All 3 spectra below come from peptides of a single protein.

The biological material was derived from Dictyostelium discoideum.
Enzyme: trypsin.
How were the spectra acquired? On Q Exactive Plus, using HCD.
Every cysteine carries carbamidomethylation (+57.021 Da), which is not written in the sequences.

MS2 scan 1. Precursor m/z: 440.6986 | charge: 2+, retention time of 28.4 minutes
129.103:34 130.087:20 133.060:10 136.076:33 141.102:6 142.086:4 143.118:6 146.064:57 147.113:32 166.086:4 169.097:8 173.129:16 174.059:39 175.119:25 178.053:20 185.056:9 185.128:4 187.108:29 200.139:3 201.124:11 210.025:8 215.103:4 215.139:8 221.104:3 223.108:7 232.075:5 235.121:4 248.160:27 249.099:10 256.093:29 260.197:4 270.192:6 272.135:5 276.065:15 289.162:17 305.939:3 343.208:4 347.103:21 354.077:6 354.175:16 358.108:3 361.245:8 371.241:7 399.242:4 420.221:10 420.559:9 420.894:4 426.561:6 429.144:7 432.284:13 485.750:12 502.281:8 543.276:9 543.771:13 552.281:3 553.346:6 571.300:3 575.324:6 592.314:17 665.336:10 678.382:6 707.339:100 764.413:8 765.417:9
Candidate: (ac)-MDCAITK
Match probability: 99%
Fragment annotation:
129.103 34 y1-H2O
130.087 20 y1-NH3
133.060 10 ?
136.076 33 ?
141.102 6 ?
142.086 4 ?
143.118 6 ?
146.064 57 a1
147.113 32 y1
166.086 4 ?
169.097 8 ?
173.129 16 ?
174.059 39 b1
175.119 25 ?
178.053 20 ?
185.056 9 ?
185.128 4 ?
187.108 29 ?
200.139 3 ?
201.124 11 ?
210.025 8 ?
215.103 4 ?
215.139 8 ?
221.104 3 ?
223.108 7 ?
232.075 5 ?
235.121 4 ?
248.160 27 y2
249.099 10 ?
256.093 29 ?
260.197 4 ?
270.192 6 ?
272.135 5 ?
276.065 15 ?
289.162 17 ?
305.939 3 ?
343.208 4 ?
347.103 21 int(DCA)
354.077 6 ?
354.175 16 y6^2
358.108 3 ?
361.245 8 y3
371.241 7 ?
399.242 4 ?
420.221 10 ?
420.559 9 ?
420.894 4 ?
426.561 6 ?
429.144 7 ?
432.284 13 y4
485.750 12 ?
502.281 8 ?
543.276 9 ?
543.771 13 ?
552.281 3 ?
553.346 6 ?
571.300 3 ?
575.324 6 ?
592.314 17 y5
665.336 10 ?
678.382 6 ?
707.339 100 y6
764.413 8 ?
765.417 9 ?

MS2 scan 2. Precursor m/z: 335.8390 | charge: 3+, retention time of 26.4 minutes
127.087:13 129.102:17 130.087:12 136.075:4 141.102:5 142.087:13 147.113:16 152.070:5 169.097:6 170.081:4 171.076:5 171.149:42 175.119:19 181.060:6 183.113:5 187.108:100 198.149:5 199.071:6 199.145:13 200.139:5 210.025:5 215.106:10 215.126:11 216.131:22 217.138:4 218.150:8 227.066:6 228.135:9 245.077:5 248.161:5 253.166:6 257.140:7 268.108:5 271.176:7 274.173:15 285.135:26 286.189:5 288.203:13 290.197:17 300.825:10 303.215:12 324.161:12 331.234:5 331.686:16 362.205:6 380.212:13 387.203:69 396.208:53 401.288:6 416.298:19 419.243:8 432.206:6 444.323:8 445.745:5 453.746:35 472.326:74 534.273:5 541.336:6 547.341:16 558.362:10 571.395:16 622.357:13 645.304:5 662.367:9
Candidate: DVEDMLRK
Match probability: 99%
Fragment annotation:
127.087 13 ?
129.102 17 y1-H2O
130.087 12 y1-NH3
136.075 4 ?
141.102 5 ?
142.087 13 ?
147.113 16 y1
152.070 5 ?
169.097 6 ?
170.081 4 ?
171.076 5 ?
171.149 42 ?
175.119 19 ?
181.060 6 ?
183.113 5 ?
187.108 100 a2
198.149 5 ?
199.071 6 ?
199.145 13 ?
200.139 5 y3-NH3^2
210.025 5 ?
215.106 10 b2
215.126 11 ?
216.131 22 ?
217.138 4 ?
218.150 8 ?
227.066 6 ?
228.135 9 ?
245.077 5 ?
248.161 5 ?
253.166 6 ?
257.140 7 ?
268.108 5 ?
271.176 7 ?
274.173 15 y4^2
285.135 26 ?
286.189 5 y2-NH3
288.203 13 ?
290.197 17 ?
300.825 10 ?
303.215 12 y2
324.161 12 ?
331.234 5 ?
331.686 16 y5^2
362.205 6 ?
380.212 13 ?
387.203 69 y6-H2O^2
396.208 53 y6^2
401.288 6 ?
416.298 19 y3
419.243 8 ?
432.206 6 ?
444.323 8 ?
445.745 5 y7^2
453.746 35 ?
472.326 74 ?
534.273 5 ?
541.336 6 ?
547.341 16 y4
558.362 10 ?
571.395 16 ?
622.357 13 ?
645.304 5 ?
662.367 9 y5

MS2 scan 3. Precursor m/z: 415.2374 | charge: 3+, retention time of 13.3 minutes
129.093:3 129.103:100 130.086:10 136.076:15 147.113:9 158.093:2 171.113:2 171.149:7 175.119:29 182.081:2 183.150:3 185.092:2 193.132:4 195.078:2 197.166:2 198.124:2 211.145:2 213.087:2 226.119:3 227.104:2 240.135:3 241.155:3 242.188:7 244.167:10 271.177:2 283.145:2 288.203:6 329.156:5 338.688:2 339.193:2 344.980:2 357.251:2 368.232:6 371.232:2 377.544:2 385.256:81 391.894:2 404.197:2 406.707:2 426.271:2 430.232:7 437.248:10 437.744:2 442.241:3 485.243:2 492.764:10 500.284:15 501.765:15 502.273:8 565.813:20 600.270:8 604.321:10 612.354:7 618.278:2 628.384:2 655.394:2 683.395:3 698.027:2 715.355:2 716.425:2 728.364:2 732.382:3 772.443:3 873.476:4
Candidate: LKETGSKDPLR
Match probability: 99%
Fragment annotation:
129.093 3 ?
129.103 100 ?
130.086 10 ?
136.076 15 ?
147.113 9 ?
158.093 2 y1-NH3
171.113 2 ?
171.149 7 ?
175.119 29 y1
182.081 2 ?
183.150 3 int(PL-CO)
185.092 2 int(DP-CO)
193.132 4 y3^2
195.078 2 ?
197.166 2 ?
198.124 2 ?
211.145 2 int(PL)
213.087 2 int(DP)
226.119 3 ?
227.104 2 ?
240.135 3 ?
241.155 3 ?
242.188 7 b2
244.167 10 ?
271.177 2 y2-NH3
283.145 2 ?
288.203 6 y2
329.156 5 ?
338.688 2 ?
339.193 2 ?
344.980 2 ?
357.251 2 ?
368.232 6 y3-NH3
371.232 2 b3
377.544 2 y10^3
385.256 81 y3
391.894 2 ?
404.197 2 ?
406.707 2 ?
426.271 2 ?
430.232 7 b8^2
437.248 10 y8^2
437.744 2 ?
442.241 3 ?
485.243 2 ?
492.764 10 y9-H2O^2
500.284 15 y4
501.765 15 y9^2
502.273 8 ?
565.813 20 y10^2
600.270 8 ?
604.321 10 ?
612.354 7 ?
618.278 2 ?
628.384 2 y5
655.394 2 ?
683.395 3 ?
698.027 2 ?
715.355 2 ?
716.425 2 ?
728.364 2 ?
732.382 3 ?
772.443 3 y7
873.476 4 y8

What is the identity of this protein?
Calcium-binding protein A (cbpA, P42529).

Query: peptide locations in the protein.
MDCAITK (1-7), DVEDMLRK (8-15), LKETGSKDPLR (33-43).

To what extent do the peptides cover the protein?
Coverage by residue: 26 of 156 (17%).